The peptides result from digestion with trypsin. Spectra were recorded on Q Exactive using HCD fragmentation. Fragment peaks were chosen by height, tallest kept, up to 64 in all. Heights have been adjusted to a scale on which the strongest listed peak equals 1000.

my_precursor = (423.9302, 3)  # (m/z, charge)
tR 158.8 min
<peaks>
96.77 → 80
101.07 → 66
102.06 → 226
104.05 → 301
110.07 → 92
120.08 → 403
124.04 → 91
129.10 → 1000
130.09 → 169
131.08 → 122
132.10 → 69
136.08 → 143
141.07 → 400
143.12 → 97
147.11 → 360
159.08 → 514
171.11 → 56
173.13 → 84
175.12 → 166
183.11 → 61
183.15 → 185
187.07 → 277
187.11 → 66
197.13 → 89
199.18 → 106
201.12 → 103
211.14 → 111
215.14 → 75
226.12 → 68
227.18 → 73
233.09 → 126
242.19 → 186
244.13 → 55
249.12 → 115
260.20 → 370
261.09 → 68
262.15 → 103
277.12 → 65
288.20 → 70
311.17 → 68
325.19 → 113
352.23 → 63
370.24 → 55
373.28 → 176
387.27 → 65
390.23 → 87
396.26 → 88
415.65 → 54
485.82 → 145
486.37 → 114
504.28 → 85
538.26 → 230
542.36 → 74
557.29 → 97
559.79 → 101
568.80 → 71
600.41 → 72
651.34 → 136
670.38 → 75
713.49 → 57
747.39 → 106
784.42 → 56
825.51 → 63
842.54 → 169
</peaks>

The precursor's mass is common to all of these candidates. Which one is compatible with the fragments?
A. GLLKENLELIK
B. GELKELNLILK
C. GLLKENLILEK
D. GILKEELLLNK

B - GELKELNLILK. b and y ions with a match: 4 for A, 12 for B, 2 for C and 5 for D.

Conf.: 99%
Interpreted peaks:
mz,ion
102.06,E immonium
129.10,y1-H2O
130.09,y1-NH3
147.11,y1
159.08,a2
187.07,b2
242.19,y2-H2O
260.20,y2
373.28,y3
485.82,y8(2+)
542.36,y9(2+)
557.29,b5
600.41,y5
670.38,b6
713.49,y6
784.42,b7
825.51,y7-NH3
842.54,y7